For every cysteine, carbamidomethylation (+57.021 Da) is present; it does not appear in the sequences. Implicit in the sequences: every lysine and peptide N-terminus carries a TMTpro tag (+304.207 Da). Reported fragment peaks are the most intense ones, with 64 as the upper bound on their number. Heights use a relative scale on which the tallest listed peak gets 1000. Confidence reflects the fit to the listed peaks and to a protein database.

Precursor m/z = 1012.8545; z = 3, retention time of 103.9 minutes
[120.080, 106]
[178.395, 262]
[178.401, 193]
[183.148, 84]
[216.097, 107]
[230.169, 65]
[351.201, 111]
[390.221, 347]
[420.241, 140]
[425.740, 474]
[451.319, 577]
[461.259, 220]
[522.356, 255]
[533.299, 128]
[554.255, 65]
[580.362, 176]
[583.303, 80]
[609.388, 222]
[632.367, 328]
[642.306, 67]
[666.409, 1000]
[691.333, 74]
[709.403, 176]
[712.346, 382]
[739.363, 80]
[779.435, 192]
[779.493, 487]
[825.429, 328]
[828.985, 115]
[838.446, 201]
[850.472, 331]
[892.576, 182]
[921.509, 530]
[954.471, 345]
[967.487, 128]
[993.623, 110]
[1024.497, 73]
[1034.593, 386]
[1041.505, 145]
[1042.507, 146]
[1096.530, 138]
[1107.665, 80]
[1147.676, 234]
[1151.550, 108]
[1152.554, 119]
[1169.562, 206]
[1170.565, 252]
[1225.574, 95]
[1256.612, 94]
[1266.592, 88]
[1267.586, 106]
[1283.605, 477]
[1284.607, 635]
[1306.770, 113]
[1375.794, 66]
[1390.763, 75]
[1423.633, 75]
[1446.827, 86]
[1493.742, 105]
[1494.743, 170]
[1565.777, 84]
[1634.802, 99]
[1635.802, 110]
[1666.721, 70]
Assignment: DYEIESQNPLAS[Phospho]PTNTLLGSAK
Probability: 90%
Close rivals: DYEIESQNPLASPT[Phospho]NTLLGSAK, 10%
The doubt is over which residue is modified.
Modified residues: phosphorylation on S12
Formula: C117[13C]14H213N28[15N]4O47P
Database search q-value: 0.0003
Protein: FMR1-interacting protein NUFIP2 (NUFIP2, Q7Z417)
Position in protein: 618-639
Organism: Homo sapiens
Observed mass: 3035.542 Da
Order not shown by the fragments: P9-L10, A11-T14
Fragment ions for the first candidate: 666.409 = y4, 1284.607 = b8 isotope, 451.319 = y1, 779.493 = y5, 1283.605 = b8, 712.346 = b3, 954.471 = b5, 825.429 = b4, 522.356 = y2, 1170.565 = b7 isotope, 609.388 = y3, 1169.562 = b7, 892.576 = y6, 1494.743 = b10 isotope, 1042.507 = b6 isotope, 1041.505 = b6, 420.241 = b1, 1152.554 = b7-H2O isotope, 993.623 = y7, 1151.550 = b7-H2O, 216.097 = SQ internal, 1493.742 = b10, 583.303 = b2, 1107.665 = y8

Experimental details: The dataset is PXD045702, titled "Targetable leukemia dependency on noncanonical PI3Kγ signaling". The sample derives from Homo sapiens. Experimental condition: extract: phosphopeptide enrichment (Fe-NTA). The sample was digested using trypsin. Mass spectrometer Orbitrap Fusion Lumos, fragmentation HCD.